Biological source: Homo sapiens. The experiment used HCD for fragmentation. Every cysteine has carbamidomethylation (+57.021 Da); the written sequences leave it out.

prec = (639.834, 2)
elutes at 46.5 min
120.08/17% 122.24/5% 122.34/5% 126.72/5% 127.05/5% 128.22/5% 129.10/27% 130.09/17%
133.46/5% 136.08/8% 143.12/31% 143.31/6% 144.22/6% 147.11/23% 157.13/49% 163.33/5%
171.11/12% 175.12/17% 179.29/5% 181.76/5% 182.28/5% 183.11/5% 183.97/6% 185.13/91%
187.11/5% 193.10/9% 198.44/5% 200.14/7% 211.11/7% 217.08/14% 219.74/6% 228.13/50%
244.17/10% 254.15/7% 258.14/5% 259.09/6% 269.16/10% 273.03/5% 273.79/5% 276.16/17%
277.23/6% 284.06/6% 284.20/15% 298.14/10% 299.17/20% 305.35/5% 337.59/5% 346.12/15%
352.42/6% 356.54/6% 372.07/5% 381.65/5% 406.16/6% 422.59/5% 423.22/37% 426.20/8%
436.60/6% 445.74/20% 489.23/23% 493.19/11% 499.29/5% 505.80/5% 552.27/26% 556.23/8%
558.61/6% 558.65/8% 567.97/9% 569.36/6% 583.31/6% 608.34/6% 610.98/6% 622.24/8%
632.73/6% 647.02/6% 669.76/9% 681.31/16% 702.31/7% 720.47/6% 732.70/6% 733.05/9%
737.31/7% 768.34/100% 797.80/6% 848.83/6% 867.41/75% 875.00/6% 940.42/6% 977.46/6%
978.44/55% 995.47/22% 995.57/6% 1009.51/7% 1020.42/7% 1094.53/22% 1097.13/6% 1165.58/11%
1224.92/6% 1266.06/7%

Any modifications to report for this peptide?
None.

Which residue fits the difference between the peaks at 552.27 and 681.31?
The peaks are 129.04 apart, matching glutamate (E) with residue mass 129.04.

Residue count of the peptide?
11 residues long.

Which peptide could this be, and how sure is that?
- LAVQVSEEFEK | 99%

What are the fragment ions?
imm. F (120.08), y1-H2O (129.10), y1-NH3 (130.09), int(AV-CO) (143.12), y1 (147.11), a2 (157.13), int(AV) (171.11), b2 (185.13), int(VS) (187.11), int(VQ-CO) (200.14), int(SE) (217.08), int(VQ) (228.13), y2-H2O (258.14), int(EE) (259.09), y2 (276.16), b3 (284.20), int(AVQ) (299.17), int(SEE) (346.12), int(EEF) (406.16), y3 (423.22), y8-H2O++ (489.23), int(SEEF) (493.19), y4 (552.27), y5 (681.31), y6 (768.34), y7 (867.41), y8-H2O (977.46), y8-NH3 (978.44), y8 (995.47), y9 (1094.53), y10 (1165.58)

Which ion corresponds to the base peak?
m/z 768.34 = y6; the last 6 residues (SEEFEK), charge 1+.

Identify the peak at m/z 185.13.
The ion b2 accounts for m/z 185.13: the first 2 residues (LA), charge 1+.

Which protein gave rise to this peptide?
Titin (TTN, Q8WZ42), residues 1030 to 1040.

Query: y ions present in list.
y1, y2, y3, y4, y5, y6, y7, y8, y9 and y10.